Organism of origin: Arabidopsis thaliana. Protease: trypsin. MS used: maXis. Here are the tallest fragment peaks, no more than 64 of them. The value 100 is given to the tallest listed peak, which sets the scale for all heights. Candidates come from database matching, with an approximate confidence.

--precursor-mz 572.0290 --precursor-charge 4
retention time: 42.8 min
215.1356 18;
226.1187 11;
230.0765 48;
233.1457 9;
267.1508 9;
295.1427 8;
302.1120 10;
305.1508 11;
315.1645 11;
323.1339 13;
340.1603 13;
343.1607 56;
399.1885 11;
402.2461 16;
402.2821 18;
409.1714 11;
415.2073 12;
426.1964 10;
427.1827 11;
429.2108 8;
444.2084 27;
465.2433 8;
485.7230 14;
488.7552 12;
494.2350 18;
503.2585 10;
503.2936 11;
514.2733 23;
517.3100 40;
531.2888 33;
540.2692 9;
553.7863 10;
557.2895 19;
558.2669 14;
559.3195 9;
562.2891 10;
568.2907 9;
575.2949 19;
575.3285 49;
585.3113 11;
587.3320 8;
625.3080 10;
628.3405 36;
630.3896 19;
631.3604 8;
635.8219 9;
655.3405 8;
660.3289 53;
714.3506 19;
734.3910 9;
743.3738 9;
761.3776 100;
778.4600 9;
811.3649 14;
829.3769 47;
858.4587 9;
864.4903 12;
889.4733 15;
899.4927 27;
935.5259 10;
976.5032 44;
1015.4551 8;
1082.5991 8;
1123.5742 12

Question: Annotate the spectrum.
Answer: 402.2461 [y3], 531.2888 [y4], 660.3289 [y5], 761.3776 [y6], 889.4733 [y7], 976.5032 [y8], 488.7552 [y8(2+)], 1123.5742 [y9], 562.2891 [y9(2+)], 635.8219 [y10(2+)], 514.2733 [b4], 585.3113 [b5], 714.3506 [b6], 829.3769 [b7], 1015.4551 [b8], 743.3738 [y6-18], 811.3649 [b7-18], 315.1645 [int(KDA)], 444.2084 [int(KDAE)]

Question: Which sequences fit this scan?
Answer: NRKDAEDWFFSKTEELNR, 0.99

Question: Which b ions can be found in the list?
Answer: b4, b5, b6, b7 and b8.

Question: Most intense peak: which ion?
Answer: The ion y6 accounts for m/z 761.3776: the last 6 residues (TEELNR), charge 1+.

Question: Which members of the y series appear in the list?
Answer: y3, y4, y5, y6, y7, y8, y9 and y10.

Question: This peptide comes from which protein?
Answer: Keratin, type I cytoskeletal 17 (KRT17, Q04695, Homo sapiens), residues 267 to 284.